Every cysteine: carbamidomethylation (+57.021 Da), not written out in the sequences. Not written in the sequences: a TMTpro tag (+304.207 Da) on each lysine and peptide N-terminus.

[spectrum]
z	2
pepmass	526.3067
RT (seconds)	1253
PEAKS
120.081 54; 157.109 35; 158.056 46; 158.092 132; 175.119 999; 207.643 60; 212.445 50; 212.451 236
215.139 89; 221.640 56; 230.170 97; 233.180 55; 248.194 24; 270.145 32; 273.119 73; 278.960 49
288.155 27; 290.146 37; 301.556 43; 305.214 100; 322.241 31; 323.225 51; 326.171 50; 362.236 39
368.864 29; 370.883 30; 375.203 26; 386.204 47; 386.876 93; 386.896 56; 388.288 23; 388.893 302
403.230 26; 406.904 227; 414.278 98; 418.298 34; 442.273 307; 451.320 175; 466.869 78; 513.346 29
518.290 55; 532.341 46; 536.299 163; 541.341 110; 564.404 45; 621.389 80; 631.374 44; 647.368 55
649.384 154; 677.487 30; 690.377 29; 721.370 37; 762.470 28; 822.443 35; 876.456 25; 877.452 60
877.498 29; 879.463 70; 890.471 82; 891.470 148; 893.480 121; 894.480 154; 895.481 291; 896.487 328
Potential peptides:
- GSSILDR (60%)
- GSSLLDR (35%)
Precursor neutral mass: 1050.599 Da
Peak identities, assuming the first:
  175.119 y1 +R
  290.146 y2 +D
  403.230 y3 +L
  690.377 y6 +SSI
  362.236 b1 +G
  536.299 b3 +SS
  649.384 b4 +I
  762.470 b5 +L
  877.498 b6 +D
  157.109 y1-H2O
  158.092 y1-NH3
  273.119 y2-NH3
  386.204 y3-NH3
  518.290 b3-H2O
  631.374 b4-H2O
  621.389 a4
  270.145 internal-SSI-H2O
  288.155 internal-SSI
  305.214 cleaved tag

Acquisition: The sample was taken from Rattus norvegicus. Sample details: material: whole brain. Digestion enzyme: trypsin. Run on Orbitrap Fusion, fragmented with HCD.